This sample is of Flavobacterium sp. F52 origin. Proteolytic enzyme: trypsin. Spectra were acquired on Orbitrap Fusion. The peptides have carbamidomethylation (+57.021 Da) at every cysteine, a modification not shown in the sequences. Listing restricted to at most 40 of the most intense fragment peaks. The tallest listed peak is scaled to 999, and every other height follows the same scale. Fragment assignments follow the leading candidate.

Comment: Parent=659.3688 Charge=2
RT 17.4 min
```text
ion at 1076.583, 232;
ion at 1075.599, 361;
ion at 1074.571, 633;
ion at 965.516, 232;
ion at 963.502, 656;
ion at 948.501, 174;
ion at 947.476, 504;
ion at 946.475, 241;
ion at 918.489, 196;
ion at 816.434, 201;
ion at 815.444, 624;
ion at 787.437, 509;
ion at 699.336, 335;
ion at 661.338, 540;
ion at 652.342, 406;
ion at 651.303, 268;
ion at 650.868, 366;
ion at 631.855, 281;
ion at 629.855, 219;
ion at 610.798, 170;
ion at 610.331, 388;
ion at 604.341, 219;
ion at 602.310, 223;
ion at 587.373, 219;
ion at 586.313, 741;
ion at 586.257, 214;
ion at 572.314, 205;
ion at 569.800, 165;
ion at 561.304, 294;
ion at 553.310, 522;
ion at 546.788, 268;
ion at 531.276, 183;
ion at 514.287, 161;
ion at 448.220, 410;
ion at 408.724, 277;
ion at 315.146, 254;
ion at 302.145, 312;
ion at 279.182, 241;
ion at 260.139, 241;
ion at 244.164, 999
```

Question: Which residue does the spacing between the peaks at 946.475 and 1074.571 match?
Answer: Difference 128.096, in line with lysine (K) (residue mass 128.095).

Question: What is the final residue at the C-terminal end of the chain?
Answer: Lysine, i.e. K.

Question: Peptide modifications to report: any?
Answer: No modification to report.

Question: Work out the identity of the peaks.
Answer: y(2) (244.164), b(5)^2 (302.145), b(5)-NH3 (586.257), b(10)^2 (586.313), internal-PYEIV (602.310), b(6)-NH3 (699.336), a(7) (787.437), b(7) (815.444), b(8) (946.475), b(9) (1074.571)

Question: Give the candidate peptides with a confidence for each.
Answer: GRPYEIVMKPK - 0.98